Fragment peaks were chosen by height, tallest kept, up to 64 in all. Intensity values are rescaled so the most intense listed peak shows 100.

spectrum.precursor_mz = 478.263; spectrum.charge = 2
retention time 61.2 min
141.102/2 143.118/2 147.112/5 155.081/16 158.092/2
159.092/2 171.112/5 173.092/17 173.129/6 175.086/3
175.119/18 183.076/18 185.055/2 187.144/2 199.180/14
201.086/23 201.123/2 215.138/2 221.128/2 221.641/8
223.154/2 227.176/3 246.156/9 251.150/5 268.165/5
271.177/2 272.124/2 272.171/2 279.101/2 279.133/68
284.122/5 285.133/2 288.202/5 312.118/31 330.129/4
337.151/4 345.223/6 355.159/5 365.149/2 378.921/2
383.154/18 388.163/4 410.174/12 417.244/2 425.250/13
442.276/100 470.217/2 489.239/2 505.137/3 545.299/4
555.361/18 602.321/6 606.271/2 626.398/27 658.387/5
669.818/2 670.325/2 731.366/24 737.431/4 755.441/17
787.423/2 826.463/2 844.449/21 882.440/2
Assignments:
m/z 175.119: y1 +R
m/z 288.202: y2 +L
m/z 345.223: y3 +G
m/z 442.276: y4 +P
m/z 221.641: y4++
m/z 555.361: y5 +L
m/z 626.398: y6 +A
m/z 755.441: y7 +E
m/z 201.086: b2 +EA
m/z 330.129: b3 +E
m/z 158.092: y1-NH3
m/z 271.177: y2-NH3
m/z 425.250: y4-NH3
m/z 737.431: y7-H2O
m/z 183.076: b2-H2O
m/z 312.118: b3-H2O
m/z 383.154: b4-H2O
m/z 173.092: a2
m/z 143.118: int. GL-CO
m/z 155.081: int. PG
m/z 171.112: int. GL
m/z 268.165: int. LPG
m/z 272.124: int. AEA
Assignment: EAEALPGLR
Certainty: very strong
Competing matches: nothing close
Monoisotopic mass: 954.5134 Da | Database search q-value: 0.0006 | Neutral mass: 954.511 Da | Order not shown by the fragments: E1-A2

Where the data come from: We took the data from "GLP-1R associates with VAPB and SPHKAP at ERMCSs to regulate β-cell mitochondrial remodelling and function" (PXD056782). Organism: Rattus norvegicus. For digestion, trypsin was used. MS/MS on Q Exactive, fragmentation by HCD.